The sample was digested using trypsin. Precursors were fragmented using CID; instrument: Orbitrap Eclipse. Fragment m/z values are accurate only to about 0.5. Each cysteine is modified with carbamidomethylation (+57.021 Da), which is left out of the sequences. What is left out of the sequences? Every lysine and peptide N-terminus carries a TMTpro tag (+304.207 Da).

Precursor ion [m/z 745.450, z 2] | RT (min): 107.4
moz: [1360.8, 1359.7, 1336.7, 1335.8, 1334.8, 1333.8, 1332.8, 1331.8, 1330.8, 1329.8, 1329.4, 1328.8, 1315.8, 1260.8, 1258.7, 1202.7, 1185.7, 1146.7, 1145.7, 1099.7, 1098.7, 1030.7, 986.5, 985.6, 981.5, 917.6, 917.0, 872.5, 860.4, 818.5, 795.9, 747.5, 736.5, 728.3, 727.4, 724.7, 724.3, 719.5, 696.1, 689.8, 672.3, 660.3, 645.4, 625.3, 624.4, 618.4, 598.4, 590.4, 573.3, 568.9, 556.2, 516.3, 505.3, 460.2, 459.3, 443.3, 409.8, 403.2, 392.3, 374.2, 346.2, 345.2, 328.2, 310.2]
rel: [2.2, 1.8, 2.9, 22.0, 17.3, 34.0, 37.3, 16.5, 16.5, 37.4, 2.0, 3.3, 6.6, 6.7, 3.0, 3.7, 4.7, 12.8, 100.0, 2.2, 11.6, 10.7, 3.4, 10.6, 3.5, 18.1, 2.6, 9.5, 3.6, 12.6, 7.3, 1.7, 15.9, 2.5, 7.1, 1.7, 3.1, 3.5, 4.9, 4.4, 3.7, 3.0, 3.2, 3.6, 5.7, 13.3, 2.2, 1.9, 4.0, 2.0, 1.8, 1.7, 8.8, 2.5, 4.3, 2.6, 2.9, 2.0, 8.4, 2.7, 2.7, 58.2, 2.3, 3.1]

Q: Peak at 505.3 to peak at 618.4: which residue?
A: Peak-to-peak difference 113.1; matches leucine or isoleucine (L/I), residue mass 113.1.

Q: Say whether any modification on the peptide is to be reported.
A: No, nothing to report.

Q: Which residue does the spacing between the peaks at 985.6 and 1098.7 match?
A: The spacing of 113.1 matches leucine or isoleucine (L/I), whose residue mass is 113.1.

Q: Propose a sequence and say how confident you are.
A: SLLEAVLDGLR
ID confidence: confident, 99%

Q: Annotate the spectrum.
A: y3 = 345.2 | y5 = 573.3 | y6 = 672.3 | y8 = 872.5 | y9 = 985.6 | y10 = 1098.7 | b1 = 392.3 | b2 = 505.3 | b3 = 618.4 | b4 = 747.5 | b5 = 818.5 | b6 = 917.6 | b7 = 1030.7 | b8 = 1145.7 | b9 = 1202.7 | b10 = 1315.8 | y3-NH3 = 328.2 | y4-NH3 = 443.3 | b9-NH3 = 1185.7 | a3 = 590.4 | a4 = 719.5 | p-H2O²⁺ = 736.5 | y9 M+1 = 986.5 | y10 M+1 = 1099.7 | b8 M+1 = 1146.7